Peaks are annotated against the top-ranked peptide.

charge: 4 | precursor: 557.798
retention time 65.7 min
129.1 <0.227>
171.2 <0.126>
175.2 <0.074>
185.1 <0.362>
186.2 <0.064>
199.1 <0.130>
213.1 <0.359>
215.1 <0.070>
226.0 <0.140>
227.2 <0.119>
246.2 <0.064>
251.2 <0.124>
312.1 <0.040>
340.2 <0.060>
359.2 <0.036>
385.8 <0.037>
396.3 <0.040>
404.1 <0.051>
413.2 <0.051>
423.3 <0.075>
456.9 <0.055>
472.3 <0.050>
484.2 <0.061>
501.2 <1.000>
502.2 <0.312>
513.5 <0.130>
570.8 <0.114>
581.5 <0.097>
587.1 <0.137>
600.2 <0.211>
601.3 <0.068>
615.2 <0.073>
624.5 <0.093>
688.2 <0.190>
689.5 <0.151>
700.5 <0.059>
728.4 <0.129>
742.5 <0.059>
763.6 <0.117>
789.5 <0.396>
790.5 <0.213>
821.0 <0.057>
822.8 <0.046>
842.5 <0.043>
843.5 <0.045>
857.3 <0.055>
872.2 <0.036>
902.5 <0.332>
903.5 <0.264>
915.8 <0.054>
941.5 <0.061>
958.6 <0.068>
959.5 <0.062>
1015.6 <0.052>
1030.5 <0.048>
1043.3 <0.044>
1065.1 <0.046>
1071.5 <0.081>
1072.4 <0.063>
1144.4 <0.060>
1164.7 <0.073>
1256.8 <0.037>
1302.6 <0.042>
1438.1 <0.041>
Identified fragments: y1+ (175.2), y2+ (246.2), y5++ (251.2), b3-H2O+ (340.2), y4+ (404.1), y5-NH3+ (484.2), y5+ (501.2), y5+ M+1 (502.2), y11++ or b15-H2O+++ (570.8), y6+ (600.2), y6+ M+1 (601.3), y17+++ (624.5), y7+ (728.4), y15++ (821.0), y8+ (842.5), b7+ (843.5), b8-NH3+ (941.5), b8+ (958.6), b9-H2O+ (1071.5)
ID: EDLTEVRDMLLANKVPASAR (very high, 99%)
Modified residues: none; Matched intensity: 35%; Cleavages seen: 11 of 19; Measured neutral mass: 2227.163 Da

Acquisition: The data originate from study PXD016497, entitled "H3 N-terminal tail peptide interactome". Species sampled: Xenopus laevis. Sample conditions: material: egg extract; extract: biotinylated H3.3 N-terminal tail peptide pull-down, streptavidin beads. Protein digestion was performed with trypsin. The peptide ions were fragmented by HCD; the mass spectrometer was Orbitrap Fusion. Low-resolution MS/MS; allow 0.5 m/z on fragment masses.